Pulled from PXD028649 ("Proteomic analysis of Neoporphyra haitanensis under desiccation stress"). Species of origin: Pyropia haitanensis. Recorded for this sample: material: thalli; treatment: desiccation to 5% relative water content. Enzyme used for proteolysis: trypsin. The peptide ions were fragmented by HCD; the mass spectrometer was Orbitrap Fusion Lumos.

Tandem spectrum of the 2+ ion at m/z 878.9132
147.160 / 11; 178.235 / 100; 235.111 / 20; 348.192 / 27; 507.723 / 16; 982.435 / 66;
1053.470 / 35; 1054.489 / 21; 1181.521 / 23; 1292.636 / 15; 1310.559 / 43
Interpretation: SFLVEQAGGMSTTGSER
Match probability: 0.90
Backbone bonds with an ion: 6 of 16
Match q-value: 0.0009
Source protein: Uncharacterized protein (I4F81_003392, A0ACC3BS32)
Position in protein: 339-355
Termini: one end was not made by the enzyme
Order not shown by the fragments: S1-F2, G8-R17
Labelled peaks:
mz,ion
235.11,b2
348.19,b3
982.44,y10
1053.47,y11
1181.52,y12
1310.56,y13